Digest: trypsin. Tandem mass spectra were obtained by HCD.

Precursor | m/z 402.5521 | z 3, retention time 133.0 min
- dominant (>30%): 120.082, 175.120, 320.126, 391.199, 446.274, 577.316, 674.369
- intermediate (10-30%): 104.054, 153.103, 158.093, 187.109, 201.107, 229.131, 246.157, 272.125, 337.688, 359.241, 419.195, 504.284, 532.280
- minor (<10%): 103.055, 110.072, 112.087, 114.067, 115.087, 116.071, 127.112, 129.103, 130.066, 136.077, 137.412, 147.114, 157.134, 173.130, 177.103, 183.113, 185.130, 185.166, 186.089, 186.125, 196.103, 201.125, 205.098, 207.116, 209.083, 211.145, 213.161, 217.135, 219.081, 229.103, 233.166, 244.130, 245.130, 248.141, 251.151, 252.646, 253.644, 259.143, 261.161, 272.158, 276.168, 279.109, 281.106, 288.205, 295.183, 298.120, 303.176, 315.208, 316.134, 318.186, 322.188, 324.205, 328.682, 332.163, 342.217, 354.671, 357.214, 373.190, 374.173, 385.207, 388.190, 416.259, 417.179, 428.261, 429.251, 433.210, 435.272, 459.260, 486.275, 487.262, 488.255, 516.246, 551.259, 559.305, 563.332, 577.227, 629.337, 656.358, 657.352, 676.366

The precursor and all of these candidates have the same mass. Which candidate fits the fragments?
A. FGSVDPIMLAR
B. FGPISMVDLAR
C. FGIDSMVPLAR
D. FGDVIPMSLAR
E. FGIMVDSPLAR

Candidate D. b and y ions matched in the spectrum: 5 for A, 4 for B, 6 for C, 12 for D and 5 for E.

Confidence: confident
Fragment annotation:
| m/z | ion |
|---|---|
| 175.120 | y1 |
| 246.157 | y2 |
| 359.241 | y3 |
| 446.274 | y4 |
| 577.316 | y5 |
| 674.369 | y6 |
| 337.688 | y6++ |
| 205.098 | b2 |
| 320.126 | b3 |
| 419.195 | b4 |
| 532.280 | b5 |
| 629.337 | b6 |
| 158.093 | y1-NH3 |
| 229.131 | y2-NH3 |
| 342.217 | y3-NH3 |
| 428.261 | y4-H2O |
| 429.251 | y4-NH3 |
| 559.305 | y5-H2O |
| 656.358 | y6-H2O |
| 328.682 | y6-H2O++ |
| 177.103 | a2 |
| 391.199 | a4 |
| 504.284 | a5 |
| 157.134 | int LA-CO |
| 173.130 | int SL-CO |
| 183.113 | int SL-H2O |
| 185.130 | int LA |
| 185.166 | int VI-CO |
| 201.107 | int PM-CO |
| 201.125 | int SL |
| 211.145 | int IP |
| 213.161 | int VI |
| 219.081 | int MS |
| 229.103 | int PM |
| 272.125 | int GDV |
| 316.134 | int PMS |
| 332.163 | int MSL |
| 104.054 | immonium M |
| 112.087 | immonium R-NH3 |
| 120.082 | immonium F |